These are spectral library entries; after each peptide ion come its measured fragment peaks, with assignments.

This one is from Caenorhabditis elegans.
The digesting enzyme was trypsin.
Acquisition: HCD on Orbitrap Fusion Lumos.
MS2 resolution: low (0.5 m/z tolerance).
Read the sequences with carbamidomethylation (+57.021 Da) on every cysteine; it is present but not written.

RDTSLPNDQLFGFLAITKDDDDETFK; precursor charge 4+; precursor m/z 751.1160
209.98;16
211.01;7
212.08;13
215.11;5
244.24;9 a2+
273.17;6
294.06;7 y2+
318.21;6
327.19;23
328.22;8
336.04;7
344.20;12
352.03;9
353.21;5
389.16;10
427.51;8
437.29;7
438.16;16
441.34;5
450.34;8 b8++
455.18;20
456.23;7
459.06;10
465.35;5
487.61;5
491.46;5
505.52;9
506.35;5
514.25;7
524.48;14 y4+
536.41;8
543.57;5
545.32;27 a5+
546.40;9
551.17;5
555.40;7 b5-H2O+
556.93;9 y9++
562.31;7
570.62;7
571.37;18
573.32;100 b5+
574.33;41 b5+ 13C
604.51;5
612.68;5
678.69;6
699.57;16 y12++
711.29;10
720.75;5
730.02;6
733.82;10
735.88;7
742.79;13
745.48;5
746.28;8
754.48;8 y6+
755.50;9
756.58;8
760.61;6
784.54;14 b7+
804.75;13
810.87;19
811.67;7
829.81;15
837.74;5
848.41;8 y22+++
853.07;8
858.14;77 y15++
859.06;15
863.59;7
873.88;7
888.49;6
899.36;23 b8+
900.32;11 b8+ 13C
901.70;12
913.20;6
920.80;5
931.39;69 y16++
932.08;81
961.54;5
976.71;5
979.33;5
984.23;8 y8+
988.30;55 y17++
1010.31;5
1027.40;19 b9+
1028.33;8 b9+ 13C
1036.89;6
1043.73;11
1052.47;17 y18++
1091.69;5
1112.12;10
1140.45;9 b10+
1213.55;22 y10+
1214.51;11 y10+ 13C
1216.09;5
1240.09;5
1326.55;6
1327.55;6
1397.67;7 y12+
1398.65;15
Chance of being right: 0.99

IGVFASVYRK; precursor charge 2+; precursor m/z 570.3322
216.19;3
219.17;9
222.67;3
225.16;9
242.26;2 a3+
247.18;6
270.19;22 b3+
273.09;2
296.18;2
303.17;3 y2+
304.20;8
318.04;4
341.18;2
347.21;2
362.26;4
375.23;9
383.29;2
389.27;9 a4+
398.43;3
405.27;2
417.26;5 b4+
426.82;4
435.81;35 y7++
437.22;3
443.36;4
458.97;2
460.31;5
466.25;11 y3+
484.09;4
485.35;19 y8++
488.29;5 b5+
497.25;3
506.20;7
510.28;3
513.90;31 y9++
514.72;2
518.43;2
524.30;5
534.19;3
537.63;3
540.10;2
541.31;3
542.27;3
544.15;3
548.37;2
549.34;3
552.32;2
555.96;3
561.43;6
564.44;6
565.44;12 y4+
574.57;3
595.45;7
608.41;3
615.55;2
626.54;4
634.13;5
637.67;2
641.28;3
644.52;7
650.03;3
652.44;56 y5+
671.68;4
674.13;2
676.50;11
687.81;3
696.22;2
697.53;2
698.71;3
700.79;3
701.44;3
705.19;7
706.22;5
714.35;2
718.57;4
723.43;100 y6+
727.39;3
729.51;4
742.55;9
751.20;11
754.83;2
757.26;2
760.23;2
764.76;2
769.10;21
780.32;3
789.28;3
798.27;6
852.56;3
853.55;3
870.45;86 y7+
871.38;7 y7+ 13C
880.56;3
890.60;2
898.44;3
969.46;8 y8+
993.48;2 b9+
1011.49;4
1026.51;28 y9+
1027.38;4 y9+ 13C
Chance of being right: 0.99